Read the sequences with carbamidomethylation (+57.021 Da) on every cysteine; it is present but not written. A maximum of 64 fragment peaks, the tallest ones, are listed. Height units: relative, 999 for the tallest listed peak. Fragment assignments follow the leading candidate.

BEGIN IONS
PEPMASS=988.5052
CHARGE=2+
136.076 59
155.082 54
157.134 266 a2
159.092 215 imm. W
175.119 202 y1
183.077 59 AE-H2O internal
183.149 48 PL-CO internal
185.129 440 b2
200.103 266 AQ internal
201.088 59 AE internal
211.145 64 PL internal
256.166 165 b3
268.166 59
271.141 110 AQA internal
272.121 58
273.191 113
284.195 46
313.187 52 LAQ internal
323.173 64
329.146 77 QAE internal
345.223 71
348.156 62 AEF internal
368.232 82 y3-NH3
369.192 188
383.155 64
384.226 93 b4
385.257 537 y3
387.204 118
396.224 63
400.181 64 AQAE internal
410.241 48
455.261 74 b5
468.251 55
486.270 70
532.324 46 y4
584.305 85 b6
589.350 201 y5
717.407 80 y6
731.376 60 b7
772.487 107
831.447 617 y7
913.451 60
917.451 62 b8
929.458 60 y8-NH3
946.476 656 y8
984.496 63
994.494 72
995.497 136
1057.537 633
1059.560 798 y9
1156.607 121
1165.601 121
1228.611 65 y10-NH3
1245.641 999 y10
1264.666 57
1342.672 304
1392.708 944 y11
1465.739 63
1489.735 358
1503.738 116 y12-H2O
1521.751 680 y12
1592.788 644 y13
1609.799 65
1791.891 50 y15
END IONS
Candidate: ALAQAEFWIDNQGFPLR (confidence 99%)
Modified residues: none | Calculated mass: 1974.9952 Da | Precursor error: +0.3 ppm | Cleavages seen: 14 of 16 | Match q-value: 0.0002 | Protein: CDP-glycerol:poly(Glycerophosphate) glycerophosphotransferase (tagF1, A0ABY3Z5T2) | Location: 650-666 | Measured neutral mass: 1974.996 Da

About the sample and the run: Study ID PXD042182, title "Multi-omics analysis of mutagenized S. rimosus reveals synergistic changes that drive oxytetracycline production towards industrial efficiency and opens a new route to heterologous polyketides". Sample from Streptomyces rimosus subsp. rimosus. Protease used: trypsin. The mass spectrometer used for acquisition was Q Exactive HF. These are deconvoluted peaks, so an ion of higher charge, the precursor included, can appear at its 1+ m/z.